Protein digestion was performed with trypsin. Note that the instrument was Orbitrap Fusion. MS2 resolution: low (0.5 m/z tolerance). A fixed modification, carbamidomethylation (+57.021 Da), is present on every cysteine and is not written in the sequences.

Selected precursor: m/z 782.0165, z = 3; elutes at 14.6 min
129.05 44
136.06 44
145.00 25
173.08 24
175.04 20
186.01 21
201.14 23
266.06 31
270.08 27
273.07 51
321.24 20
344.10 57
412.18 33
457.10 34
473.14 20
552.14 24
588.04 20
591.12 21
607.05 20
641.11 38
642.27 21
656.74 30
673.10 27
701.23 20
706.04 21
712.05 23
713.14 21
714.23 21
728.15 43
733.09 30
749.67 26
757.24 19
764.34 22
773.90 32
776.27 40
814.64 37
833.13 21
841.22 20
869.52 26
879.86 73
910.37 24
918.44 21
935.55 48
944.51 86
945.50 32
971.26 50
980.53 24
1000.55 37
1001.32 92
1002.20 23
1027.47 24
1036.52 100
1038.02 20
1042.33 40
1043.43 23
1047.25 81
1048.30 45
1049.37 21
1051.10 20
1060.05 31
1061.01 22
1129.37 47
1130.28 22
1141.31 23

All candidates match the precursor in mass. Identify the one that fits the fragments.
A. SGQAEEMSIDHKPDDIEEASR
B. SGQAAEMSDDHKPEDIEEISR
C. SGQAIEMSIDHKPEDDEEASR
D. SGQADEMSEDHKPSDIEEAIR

Choice C, SGQAIEMSIDHKPEDDEEASR. Totals of matched b and y ions: 13 for A, 8 for B, 18 for C and 9 for D.

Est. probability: 99%
Matched peaks: {"b2": 145.00, "y1": 175.04, "b3": 273.07, "b4": 344.10, "b5": 457.10, "y10++": 588.04, "y5": 591.12, "y11++": 656.74, "y6": 706.04, "precursor-H2O+++": 776.27, "y14++": 814.64, "y15++": 879.86, "y16++": 944.51, "y17++": 1001.32, "y18-H2O++": 1027.47, "y18++": 1036.52, "b19++": 1042.33, "y9": 1047.25, "y9 isotope": 1048.30, "y20++": 1129.37}